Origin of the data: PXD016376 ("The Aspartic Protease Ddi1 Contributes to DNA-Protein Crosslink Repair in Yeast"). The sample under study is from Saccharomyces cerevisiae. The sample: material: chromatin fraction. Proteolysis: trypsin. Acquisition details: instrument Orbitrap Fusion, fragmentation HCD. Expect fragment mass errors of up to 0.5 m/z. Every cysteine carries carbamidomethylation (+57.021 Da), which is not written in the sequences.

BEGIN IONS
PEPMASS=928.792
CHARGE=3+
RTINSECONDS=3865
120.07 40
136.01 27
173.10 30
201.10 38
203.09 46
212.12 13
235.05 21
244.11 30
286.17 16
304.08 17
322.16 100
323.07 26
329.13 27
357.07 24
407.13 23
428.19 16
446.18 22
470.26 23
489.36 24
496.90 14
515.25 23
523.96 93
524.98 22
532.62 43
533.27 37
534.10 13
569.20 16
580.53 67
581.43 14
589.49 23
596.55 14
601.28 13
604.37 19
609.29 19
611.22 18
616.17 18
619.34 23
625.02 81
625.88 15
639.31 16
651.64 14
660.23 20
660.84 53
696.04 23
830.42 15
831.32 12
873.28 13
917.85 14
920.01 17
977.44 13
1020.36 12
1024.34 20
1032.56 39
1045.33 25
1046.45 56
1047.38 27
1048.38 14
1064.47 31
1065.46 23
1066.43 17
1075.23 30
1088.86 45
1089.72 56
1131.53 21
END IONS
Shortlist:
  ALHPISPNFSIAAAFGNCHGLYAGDIA [99%]
Formula: C126H186N34O36S; Matched intensity: 45%; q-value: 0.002; Protein: Fructose-bisphosphate aldolase (FBA1, P14540); Taxon: Saccharomyces cerevisiae; Precursor neutral mass: 2783.354 Da; Cleavage: one end was not made by the enzyme; Order taken from the database: A1-H3, P4-S6, P7-N8, F15-L21, A23-D25, I26-A27
Labelled peaks:
imm. F	120.07
imm. Y	136.01
y2	203.09
b3-H2O	304.08
b3	322.16
y4-H2O	357.07
y5-H2O	428.19
y5	446.18
b9^2	489.36
b10^2	533.27
b11^2	589.49
b6-H2O	601.28
y6	609.29
b6	619.34
b12^2	625.02
b13^2	660.84
b14^2	696.04
b8	830.42
b9	977.44
b10-H2O	1046.45
b10-H2O 13C	1047.38
b10	1064.47
b10 13C	1065.46
b21^2	1088.86